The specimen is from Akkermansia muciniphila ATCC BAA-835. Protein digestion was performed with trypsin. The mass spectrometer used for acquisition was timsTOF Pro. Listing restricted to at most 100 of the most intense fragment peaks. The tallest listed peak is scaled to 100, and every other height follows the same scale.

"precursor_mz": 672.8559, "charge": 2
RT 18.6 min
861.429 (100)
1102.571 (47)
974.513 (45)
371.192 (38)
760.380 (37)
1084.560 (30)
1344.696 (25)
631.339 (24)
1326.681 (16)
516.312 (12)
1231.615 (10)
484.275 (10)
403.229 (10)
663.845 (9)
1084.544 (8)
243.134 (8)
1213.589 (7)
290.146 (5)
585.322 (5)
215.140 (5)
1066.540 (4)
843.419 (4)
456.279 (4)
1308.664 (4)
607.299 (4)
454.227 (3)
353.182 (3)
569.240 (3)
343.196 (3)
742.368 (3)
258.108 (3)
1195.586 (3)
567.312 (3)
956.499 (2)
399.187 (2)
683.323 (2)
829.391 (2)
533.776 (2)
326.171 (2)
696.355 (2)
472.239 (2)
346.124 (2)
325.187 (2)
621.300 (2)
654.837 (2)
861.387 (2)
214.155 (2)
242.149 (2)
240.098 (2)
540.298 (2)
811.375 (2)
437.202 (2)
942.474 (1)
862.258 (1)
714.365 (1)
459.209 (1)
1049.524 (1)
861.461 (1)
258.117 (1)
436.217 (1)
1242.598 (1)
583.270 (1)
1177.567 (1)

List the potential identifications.
LEQLTEDLLDR
P(correct): 0.90

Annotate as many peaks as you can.
214.155,internal QL-CO
215.140,a2
240.098,internal EQ-H2O
242.149,internal QL
243.134,b2
258.108,internal EQ
290.146,y2
343.196,a3
346.124,internal TED
353.182,b3-H2O
371.192,b3
403.229,y3
456.279,a4
459.209,internal LTED
472.239,internal EQLT
484.275,b4
516.312,y4
567.312,b5-H2O
585.322,b5
607.299,y10-H2O++
631.339,y5
663.845,parent-H2O++
696.355,b6-H2O
714.365,b6
742.368,y6-H2O
760.380,y6
811.375,b7-H2O
829.391,b7
843.419,y7-H2O
861.429,y7
942.474,b8
956.499,y8-H2O
974.513,y8
1084.560,y9-H2O
1102.571,y9
1231.615,y10
1344.696,parent

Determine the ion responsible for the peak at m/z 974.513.
m/z 974.513 is due to y8, that is, the last 8 residues (LTEDLLDR), charge 1+.

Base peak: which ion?
The peak at m/z 861.429 belongs to y7, i.e. the last 7 residues (TEDLLDR), charge 1+.

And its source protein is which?
Chaperone protein DnaK (dnaK, B2UKV6), residues 302 to 312.

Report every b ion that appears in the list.
b2, b3, b4, b5, b6, b7 and b8.